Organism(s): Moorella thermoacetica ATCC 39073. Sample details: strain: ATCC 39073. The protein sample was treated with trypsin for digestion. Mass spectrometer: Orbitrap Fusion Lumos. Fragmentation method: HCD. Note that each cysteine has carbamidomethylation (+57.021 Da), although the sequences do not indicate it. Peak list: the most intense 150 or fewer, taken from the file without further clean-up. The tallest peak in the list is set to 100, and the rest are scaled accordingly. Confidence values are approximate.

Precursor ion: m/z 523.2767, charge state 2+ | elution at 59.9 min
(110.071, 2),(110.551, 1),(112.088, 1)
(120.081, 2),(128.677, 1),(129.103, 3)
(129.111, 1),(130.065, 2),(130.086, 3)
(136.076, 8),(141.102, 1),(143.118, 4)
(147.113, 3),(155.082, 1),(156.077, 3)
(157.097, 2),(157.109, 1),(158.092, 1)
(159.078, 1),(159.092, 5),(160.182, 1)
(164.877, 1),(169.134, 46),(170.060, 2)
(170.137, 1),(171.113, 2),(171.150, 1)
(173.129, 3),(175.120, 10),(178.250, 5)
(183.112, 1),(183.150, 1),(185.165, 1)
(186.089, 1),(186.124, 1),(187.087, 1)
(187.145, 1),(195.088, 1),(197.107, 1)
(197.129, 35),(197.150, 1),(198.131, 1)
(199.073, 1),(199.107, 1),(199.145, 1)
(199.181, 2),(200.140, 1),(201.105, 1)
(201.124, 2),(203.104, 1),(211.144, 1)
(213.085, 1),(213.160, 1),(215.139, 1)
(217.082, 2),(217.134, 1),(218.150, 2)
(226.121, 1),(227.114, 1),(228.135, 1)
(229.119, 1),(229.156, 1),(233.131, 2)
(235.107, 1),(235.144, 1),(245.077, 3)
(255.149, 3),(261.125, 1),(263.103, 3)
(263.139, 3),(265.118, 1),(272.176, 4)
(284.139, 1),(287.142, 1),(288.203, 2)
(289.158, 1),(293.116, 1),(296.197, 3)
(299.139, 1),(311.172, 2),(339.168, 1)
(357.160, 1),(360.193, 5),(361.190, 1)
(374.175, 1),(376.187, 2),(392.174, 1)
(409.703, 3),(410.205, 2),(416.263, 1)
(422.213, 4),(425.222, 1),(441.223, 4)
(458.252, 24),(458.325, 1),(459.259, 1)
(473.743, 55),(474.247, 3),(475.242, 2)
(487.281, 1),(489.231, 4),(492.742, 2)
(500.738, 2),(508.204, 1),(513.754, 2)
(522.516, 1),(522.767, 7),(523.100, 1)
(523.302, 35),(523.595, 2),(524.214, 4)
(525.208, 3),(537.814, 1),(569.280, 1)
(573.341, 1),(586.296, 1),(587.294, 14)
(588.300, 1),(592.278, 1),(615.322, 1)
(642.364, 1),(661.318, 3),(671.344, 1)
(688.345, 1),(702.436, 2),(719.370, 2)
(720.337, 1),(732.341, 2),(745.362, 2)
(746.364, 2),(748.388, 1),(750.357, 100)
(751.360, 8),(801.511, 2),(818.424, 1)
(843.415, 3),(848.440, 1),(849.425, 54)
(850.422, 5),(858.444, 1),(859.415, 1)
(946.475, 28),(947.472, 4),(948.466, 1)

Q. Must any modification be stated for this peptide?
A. No modifications to list.

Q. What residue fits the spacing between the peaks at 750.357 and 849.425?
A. Here the gap is 99.068, a match for valine (V) with its residue mass of 99.068.

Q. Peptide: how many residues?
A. Number of residues: 8.

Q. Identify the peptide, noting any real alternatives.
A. VPVYEPWR
Confidence in the match: firm

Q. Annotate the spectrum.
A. 175.120 [y1]; 458.252 [y3]; 587.294 [y4]; 750.357 [y5]; 849.425 [y6]; 946.475 [y7]; 473.743 [y7 2+]; 197.129 [b2]; 296.197 [b3]; 157.109 [y1-H2O]; 158.092 [y1-NH3]; 441.223 [y3-NH3]; 569.280 [y4-H2O]; 732.341 [y5-H2O]; 169.134 [a2]; 235.144 [internal-VY-CO]; 263.139 [internal-VY]; 265.118 [internal-YE-CO]; 284.139 [internal-PW]; 293.116 [internal-YE]; 360.193 [internal-PVY]; 489.231 [internal-PVYE]; 112.088 [immonium R-NH3]; 136.076 [immonium Y]; 159.092 [immonium W]; 170.137 [a2 13C]; 198.131 [b2 13C]; 459.259 [y3 13C]; 474.247 [y7 2+ 13C]; 588.300 [y4 13C]; 751.360 [y5 13C]; 850.422 [y6 13C]; 947.472 [y7 13C]

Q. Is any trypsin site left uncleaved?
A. Zero.

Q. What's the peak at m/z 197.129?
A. m/z 197.129 = b2; the first 2 residues (VP), charge 1+.

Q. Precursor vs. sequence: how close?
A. The computed m/z is 523.2769; the error is therefore -0.4 ppm.